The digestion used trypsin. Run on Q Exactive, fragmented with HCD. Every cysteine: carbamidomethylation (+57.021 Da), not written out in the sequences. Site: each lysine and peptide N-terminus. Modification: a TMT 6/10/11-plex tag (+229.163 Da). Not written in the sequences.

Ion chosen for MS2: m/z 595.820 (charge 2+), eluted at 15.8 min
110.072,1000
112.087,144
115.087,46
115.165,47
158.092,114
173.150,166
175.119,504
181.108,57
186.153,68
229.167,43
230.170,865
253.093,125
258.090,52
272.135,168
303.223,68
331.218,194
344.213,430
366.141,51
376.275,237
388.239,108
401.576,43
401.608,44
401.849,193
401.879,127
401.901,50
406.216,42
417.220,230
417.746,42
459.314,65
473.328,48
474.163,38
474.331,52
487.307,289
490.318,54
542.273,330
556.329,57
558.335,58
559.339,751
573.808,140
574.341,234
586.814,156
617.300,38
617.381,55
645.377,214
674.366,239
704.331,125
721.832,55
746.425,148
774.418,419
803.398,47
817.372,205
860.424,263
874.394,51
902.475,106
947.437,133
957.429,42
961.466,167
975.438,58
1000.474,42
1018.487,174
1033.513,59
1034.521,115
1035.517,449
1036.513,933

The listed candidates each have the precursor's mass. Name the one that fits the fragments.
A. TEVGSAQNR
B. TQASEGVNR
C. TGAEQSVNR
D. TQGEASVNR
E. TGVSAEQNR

Candidate E: TGVSAEQNR. Matched ions (b and y): 7 for A, 5 for B, 6 for C, 5 for D and 13 for E.

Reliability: 99%
Assigned peaks: Imm-R-NH3 = 112.087; y1-NH3 = 158.092; y1 = 175.119; intact tag = 230.170; y2-NH3 = 272.135; a1 = 303.223; b1 = 331.218; b2 = 388.239; y3 = 417.220; a3 = 459.314; b3 = 487.307; b4-H2O = 556.329; b4 = 574.341; parent-H2O²⁺ = 586.814; y5 = 617.300; a5 = 617.381; b5 = 645.377; y6 = 704.331; a6 = 746.425; b6 = 774.418; y7 = 803.398; y8 = 860.424; b7 = 902.475